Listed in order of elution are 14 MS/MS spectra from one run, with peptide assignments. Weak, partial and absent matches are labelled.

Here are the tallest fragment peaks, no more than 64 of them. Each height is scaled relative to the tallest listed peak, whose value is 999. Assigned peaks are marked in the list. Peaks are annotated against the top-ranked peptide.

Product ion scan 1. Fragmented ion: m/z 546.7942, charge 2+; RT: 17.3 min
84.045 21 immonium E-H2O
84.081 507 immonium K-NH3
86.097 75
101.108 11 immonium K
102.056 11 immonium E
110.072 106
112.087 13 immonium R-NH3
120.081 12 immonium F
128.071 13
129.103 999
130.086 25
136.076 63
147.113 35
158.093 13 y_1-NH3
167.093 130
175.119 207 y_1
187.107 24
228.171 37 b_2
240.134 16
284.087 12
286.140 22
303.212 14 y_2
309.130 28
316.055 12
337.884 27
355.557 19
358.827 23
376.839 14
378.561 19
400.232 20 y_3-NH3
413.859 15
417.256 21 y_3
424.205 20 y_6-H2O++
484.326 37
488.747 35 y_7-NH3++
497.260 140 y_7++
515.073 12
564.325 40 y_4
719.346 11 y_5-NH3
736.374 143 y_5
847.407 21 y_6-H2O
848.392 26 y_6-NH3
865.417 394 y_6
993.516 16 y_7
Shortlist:
1. VKED[Carbamidomethyl]FNKR: 75%
2. none of these: 25%
Measured neutral mass: 1091.574 Da

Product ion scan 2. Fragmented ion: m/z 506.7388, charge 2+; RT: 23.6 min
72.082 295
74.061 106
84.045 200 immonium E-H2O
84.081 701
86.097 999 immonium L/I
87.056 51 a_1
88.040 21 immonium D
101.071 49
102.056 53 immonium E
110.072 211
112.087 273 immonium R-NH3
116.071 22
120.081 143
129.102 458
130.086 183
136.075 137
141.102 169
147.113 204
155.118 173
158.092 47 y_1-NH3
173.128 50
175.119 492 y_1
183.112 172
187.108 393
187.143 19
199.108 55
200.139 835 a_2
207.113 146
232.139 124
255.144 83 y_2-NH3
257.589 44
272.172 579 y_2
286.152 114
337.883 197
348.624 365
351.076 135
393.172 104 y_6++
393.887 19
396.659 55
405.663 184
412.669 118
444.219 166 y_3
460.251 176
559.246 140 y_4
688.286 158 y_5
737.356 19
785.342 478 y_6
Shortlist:
1. NIPEDD[Carbamidomethyl]PR: 75%
2. none of these: 25%
Measured neutral mass: 1011.463 Da

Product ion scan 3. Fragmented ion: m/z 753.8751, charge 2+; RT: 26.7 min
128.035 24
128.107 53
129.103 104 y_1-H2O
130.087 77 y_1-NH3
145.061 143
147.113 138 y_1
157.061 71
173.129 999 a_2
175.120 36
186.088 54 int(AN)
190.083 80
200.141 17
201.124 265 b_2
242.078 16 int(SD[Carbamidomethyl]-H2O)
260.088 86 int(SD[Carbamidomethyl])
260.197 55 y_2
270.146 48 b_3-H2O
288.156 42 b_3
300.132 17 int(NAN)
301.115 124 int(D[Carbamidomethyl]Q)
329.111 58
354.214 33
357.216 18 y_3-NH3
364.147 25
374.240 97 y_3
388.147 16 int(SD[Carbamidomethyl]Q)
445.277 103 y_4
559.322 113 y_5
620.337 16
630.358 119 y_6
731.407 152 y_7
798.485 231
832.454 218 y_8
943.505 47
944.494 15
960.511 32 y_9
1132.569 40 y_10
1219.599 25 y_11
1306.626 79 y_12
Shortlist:
1. SISSD[Carbamidomethyl]QTTANANIK: 90%
Measured neutral mass: 1505.736 Da

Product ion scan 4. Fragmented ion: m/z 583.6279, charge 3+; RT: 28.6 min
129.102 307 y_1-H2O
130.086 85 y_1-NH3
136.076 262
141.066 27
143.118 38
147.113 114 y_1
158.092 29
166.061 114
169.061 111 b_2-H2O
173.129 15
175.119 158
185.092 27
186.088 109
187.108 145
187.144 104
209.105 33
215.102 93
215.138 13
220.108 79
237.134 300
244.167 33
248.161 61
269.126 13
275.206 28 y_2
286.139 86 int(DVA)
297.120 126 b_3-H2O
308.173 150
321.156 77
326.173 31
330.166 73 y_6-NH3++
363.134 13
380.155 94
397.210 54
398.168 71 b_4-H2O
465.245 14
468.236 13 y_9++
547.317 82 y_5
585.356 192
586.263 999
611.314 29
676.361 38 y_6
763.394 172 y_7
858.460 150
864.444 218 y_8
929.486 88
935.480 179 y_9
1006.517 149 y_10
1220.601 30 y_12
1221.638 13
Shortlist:
1. EGQTIDVAATSESNAKK: 99%
Measured neutral mass: 1747.862 Da

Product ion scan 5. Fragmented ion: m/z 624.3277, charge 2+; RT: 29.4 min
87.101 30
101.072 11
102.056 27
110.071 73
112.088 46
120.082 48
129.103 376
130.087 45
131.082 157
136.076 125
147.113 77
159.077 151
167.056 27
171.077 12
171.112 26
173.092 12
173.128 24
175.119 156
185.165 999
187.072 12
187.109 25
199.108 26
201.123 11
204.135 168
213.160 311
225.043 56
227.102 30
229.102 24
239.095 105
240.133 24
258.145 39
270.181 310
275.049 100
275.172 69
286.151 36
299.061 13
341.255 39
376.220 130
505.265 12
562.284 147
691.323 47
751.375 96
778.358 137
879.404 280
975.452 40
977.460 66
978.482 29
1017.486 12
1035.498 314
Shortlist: no reliable match
Measured neutral mass: 1246.641 Da

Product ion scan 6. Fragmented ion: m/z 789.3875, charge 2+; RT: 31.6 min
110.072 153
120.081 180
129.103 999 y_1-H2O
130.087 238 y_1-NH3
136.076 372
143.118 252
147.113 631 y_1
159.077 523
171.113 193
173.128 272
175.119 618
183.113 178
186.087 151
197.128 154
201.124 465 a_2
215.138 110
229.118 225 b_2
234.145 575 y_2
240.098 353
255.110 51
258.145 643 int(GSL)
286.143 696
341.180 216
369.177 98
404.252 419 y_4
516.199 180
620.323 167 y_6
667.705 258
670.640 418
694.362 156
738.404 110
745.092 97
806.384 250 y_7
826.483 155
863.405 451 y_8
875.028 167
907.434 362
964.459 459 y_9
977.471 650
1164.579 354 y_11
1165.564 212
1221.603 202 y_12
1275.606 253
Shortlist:
1. VEQGSLTGE[Carbamidomethyl]SEAVSK: 55%
2. VE[Carbamidomethyl]QGSLTGESEAVSK: 10%
3. [Carbamidomethyl]-VEQGSLTGESEAVSK: 5%
4. none of these: 30%
The site of the modification is ambiguous.
Measured neutral mass: 1576.760 Da

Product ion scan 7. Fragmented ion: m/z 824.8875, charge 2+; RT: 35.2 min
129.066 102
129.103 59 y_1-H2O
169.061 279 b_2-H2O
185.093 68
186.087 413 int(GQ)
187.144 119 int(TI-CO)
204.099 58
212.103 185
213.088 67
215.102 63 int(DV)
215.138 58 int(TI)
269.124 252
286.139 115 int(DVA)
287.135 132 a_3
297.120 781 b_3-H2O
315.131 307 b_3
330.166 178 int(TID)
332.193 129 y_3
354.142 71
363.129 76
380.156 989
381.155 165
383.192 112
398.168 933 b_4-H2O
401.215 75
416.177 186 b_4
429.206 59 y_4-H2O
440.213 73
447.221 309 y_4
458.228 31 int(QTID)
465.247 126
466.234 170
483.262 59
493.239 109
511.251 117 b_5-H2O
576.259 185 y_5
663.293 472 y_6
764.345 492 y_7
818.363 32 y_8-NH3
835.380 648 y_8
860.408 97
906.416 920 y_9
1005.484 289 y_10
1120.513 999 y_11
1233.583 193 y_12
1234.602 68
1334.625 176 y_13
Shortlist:
1. EGQTIDVAATSES[Formyl]NAK: 90%
Measured neutral mass: 1647.760 Da

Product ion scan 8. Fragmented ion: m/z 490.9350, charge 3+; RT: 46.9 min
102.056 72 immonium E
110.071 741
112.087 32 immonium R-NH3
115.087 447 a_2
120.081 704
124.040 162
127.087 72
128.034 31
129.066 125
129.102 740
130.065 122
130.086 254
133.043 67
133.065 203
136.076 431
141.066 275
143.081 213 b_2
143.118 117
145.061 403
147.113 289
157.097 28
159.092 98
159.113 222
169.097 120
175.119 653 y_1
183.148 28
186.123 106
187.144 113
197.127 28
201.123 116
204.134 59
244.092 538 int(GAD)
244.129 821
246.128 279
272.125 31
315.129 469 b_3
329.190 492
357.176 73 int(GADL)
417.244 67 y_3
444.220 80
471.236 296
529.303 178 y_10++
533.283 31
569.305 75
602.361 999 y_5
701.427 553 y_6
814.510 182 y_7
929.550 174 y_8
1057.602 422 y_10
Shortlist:
1. AAD[Carbamidomethyl]VGADLVGKIER: 70%
2. none of these: 30%
Measured neutral mass: 1469.783 Da

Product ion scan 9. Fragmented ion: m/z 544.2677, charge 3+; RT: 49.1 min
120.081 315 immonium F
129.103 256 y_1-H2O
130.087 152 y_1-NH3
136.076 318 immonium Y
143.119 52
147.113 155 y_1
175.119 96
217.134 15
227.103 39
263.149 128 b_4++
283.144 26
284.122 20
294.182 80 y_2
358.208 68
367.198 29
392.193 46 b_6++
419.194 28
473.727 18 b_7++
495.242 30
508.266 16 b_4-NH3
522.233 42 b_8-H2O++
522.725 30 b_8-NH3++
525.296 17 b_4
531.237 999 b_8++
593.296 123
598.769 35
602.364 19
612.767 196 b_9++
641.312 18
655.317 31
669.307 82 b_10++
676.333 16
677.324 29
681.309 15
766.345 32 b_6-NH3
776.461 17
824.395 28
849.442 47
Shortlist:
1. RRPDEEYDYLFK: 99%
Measured neutral mass: 1629.781 Da

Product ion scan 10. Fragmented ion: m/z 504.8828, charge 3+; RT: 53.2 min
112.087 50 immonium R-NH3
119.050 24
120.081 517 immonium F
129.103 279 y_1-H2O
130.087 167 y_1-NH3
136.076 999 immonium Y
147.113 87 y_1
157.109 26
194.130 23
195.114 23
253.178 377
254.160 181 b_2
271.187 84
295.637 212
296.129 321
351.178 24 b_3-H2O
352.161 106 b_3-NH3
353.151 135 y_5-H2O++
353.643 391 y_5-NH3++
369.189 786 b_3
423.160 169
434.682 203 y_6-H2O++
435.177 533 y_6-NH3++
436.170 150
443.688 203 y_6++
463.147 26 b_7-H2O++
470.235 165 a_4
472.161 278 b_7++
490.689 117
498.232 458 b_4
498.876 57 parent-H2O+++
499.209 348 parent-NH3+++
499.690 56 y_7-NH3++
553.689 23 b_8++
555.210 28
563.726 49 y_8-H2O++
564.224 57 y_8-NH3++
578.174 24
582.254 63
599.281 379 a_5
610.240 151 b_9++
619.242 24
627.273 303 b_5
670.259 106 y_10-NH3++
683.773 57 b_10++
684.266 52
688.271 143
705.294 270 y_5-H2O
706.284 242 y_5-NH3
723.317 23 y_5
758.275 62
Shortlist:
1. RPDEEYDYLFK and a calcium ion in place of two protons (+37.947 Da), position not fixed by the fragments: 90%
Measured neutral mass: 1511.627 Da

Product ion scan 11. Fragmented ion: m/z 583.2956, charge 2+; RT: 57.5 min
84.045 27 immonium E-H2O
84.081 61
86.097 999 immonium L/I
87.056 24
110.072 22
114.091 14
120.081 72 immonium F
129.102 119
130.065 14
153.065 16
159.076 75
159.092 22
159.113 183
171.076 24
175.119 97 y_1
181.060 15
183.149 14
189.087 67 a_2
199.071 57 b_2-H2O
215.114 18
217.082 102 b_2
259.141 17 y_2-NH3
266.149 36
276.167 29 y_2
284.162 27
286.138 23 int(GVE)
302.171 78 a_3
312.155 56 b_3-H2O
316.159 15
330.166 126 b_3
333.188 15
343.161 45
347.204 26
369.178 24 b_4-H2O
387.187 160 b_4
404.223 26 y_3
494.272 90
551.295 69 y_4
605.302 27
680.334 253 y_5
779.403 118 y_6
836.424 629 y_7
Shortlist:
1. [Formyl]-STIGVEFQTR: 70%
2. S[Formyl]TIGVEFQTR: 15%
3. none of these: 15%
The site of the modification is ambiguous.
Measured neutral mass: 1164.577 Da

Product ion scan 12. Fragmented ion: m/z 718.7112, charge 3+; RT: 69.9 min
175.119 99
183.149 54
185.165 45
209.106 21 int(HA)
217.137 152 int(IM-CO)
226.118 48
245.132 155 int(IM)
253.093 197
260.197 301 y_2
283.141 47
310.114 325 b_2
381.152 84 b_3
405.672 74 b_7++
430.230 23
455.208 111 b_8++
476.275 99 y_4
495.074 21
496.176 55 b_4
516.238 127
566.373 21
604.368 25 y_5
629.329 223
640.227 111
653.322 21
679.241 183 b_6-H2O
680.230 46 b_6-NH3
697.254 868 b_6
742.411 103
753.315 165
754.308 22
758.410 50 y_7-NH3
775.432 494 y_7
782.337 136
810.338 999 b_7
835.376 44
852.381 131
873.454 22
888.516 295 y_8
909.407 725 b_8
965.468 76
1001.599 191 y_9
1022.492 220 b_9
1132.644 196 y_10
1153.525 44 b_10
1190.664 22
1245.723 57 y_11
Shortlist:
1. [Carbamidomethyl]-DHADSNIVIMLIGNKTDLK: 35%
2. D[Carbamidomethyl]HADSNIVIMLIGNKTDLK: 25%
3. DH[Carbamidomethyl]ADSNIVIMLIGNKTDLK: 10%
4. none of these: 30%
The site of the modification is ambiguous.
Measured neutral mass: 2153.112 Da

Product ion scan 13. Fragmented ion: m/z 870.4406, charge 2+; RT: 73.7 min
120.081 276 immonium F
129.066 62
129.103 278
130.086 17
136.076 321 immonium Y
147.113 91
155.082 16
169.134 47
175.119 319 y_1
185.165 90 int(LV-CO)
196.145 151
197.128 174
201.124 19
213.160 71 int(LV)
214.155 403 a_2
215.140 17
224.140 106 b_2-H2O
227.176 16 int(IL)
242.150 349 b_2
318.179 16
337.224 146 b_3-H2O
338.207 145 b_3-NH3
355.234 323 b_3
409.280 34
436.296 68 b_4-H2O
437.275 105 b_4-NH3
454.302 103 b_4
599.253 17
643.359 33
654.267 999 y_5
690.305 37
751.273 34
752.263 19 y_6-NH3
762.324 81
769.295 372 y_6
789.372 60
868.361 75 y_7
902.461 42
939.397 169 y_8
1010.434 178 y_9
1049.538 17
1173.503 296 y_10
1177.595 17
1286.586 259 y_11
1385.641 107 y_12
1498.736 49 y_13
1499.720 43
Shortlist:
1. QILVIYAAVN[Deamidated]GFC[Carbamidomethyl]DR: 99%
Measured neutral mass: 1738.867 Da

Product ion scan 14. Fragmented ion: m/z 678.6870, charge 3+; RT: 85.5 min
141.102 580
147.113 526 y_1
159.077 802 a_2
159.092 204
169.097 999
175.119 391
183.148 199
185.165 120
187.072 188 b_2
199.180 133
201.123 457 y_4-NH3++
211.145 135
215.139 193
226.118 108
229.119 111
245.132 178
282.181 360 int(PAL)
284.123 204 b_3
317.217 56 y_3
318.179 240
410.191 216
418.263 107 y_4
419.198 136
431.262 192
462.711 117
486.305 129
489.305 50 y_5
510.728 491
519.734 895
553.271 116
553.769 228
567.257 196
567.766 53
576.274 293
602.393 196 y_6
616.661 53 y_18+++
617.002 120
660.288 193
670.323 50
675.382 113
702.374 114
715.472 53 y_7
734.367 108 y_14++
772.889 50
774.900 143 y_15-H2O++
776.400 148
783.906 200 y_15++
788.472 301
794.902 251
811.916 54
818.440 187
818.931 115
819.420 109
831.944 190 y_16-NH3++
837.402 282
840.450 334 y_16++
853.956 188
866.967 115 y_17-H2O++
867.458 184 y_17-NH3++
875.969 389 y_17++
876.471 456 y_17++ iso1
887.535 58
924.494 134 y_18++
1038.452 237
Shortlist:
1. DAPALVDLATGQEILATGIK, carrying a calcium ion in place of two protons (+37.947 Da) at an undetermined site: 90%
Measured neutral mass: 2033.039 Da

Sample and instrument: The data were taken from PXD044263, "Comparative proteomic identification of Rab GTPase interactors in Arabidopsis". The sample originates from Arabidopsis thaliana. The sample: strain: Col-0; material: roots; treatment: naphthyl acetic acid; dose: 5 µM; time: 3 days after treatment (17 days growth); medium: 0.3x Murashige and Skoog, 1% sucrose, liquid; extract: anti-GFP co-immunoprecipitation of crosslinked microsomes. Cleavage enzyme: trypsin. The data come from Q Exactive.